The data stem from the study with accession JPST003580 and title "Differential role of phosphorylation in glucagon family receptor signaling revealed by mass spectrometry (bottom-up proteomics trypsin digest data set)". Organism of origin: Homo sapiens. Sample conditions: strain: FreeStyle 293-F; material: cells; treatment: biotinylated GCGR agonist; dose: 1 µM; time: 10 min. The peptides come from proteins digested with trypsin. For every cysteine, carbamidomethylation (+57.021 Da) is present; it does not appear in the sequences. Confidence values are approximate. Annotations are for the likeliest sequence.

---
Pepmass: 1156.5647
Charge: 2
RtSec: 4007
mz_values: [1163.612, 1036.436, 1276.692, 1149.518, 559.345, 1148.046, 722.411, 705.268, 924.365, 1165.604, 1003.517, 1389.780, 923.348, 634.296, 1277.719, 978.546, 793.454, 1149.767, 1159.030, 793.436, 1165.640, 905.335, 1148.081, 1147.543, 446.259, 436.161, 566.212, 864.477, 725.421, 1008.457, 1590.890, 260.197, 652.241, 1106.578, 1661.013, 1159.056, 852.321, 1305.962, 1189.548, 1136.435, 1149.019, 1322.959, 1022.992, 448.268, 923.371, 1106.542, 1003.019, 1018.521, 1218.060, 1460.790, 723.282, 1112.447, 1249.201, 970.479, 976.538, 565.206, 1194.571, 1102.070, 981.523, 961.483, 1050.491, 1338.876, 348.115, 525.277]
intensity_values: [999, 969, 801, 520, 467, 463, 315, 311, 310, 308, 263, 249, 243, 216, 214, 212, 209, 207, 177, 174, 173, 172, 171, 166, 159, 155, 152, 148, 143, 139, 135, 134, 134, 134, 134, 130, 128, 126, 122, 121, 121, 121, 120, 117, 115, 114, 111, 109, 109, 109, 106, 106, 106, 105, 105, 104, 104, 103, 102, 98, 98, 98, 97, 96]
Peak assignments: y2+ (260.197), y4+ (446.259), y5+ (559.345), y6+ (722.411), y7+ (793.454), y8+ (864.477), y10+ (1106.578), y11+ (1163.612), y12+ (1276.692), y13+ (1389.780), y14+ (1460.790), y19++ (1003.019), b3+ (436.161), b4+ (565.206), b5+ (652.241), b6+ (723.282), b7+ (852.321), b8+ (923.348), b9+ (1036.436), b10+ (1149.518), y9-NH3+ (961.483), b6-H2O+ (705.268), b8-H2O+ (905.335), parent-H2O++ (1147.543), parent-NH3++ (1148.046), y19++ isotope (1003.517)
Peptide: CFQESAEAILGQNAAYLGELK
Confidence: 99%
Calculated mass: 2311.1154 Da
Mass error: -0.3 ppm
Explained intensity: 59%
Taxon: Homo sapiens
Measured neutral mass: 2311.115 Da
Stretches of unproven order: C1-F2, Q12-N13, G18-E19, L20-K21